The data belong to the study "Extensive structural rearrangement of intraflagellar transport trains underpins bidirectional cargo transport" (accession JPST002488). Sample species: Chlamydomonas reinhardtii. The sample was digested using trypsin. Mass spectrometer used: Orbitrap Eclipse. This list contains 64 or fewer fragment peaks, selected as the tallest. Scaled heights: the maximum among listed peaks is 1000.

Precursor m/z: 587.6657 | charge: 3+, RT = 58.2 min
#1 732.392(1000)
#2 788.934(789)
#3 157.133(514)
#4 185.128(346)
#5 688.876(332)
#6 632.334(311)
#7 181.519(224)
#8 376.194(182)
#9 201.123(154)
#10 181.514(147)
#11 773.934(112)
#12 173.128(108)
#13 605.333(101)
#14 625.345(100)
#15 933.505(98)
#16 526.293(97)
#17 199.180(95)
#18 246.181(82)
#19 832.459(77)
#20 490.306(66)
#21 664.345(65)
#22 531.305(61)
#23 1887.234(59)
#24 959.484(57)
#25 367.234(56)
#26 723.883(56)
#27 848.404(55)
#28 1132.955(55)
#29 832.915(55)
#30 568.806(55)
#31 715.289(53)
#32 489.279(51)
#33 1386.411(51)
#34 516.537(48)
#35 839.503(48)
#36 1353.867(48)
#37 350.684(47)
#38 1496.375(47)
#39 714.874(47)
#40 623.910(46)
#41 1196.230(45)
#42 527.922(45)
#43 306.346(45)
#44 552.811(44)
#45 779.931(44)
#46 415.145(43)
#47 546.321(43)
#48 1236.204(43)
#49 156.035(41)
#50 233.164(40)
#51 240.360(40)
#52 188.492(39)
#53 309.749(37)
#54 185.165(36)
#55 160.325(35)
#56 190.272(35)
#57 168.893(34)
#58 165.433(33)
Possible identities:
* ALISLSDKTNLDMLVK (confidence 0.99)
Calculated mass: 1759.9754 Da; Intensity explained: 64%; Bonds covered: 10 of 15; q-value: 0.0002; Source protein: MGS-like domain-containing protein (CHLRE_12g537581v5, A0A2K3D597); Taxon: Chlamydomonas reinhardtii; Residues the ladder does not order: A1-L2, S6-D7, N10-L11, M13-L14, V15-K16
Explained peaks: 157.133 = a2, 173.128 = internal IS-CO, 185.128 = b2, 201.123 = internal IS, 246.181 = y2, 367.234 = b4-H2O, 490.306 = y4, 526.293 = y14+++, 531.305 = y9++, 605.333 = y5, 632.334 = y11++, 688.876 = y12++, 723.883 = y13-NH3++, 732.392 = y13++, 779.931 = y14-H2O++, 788.934 = y14++, 832.459 = y7, 933.505 = y8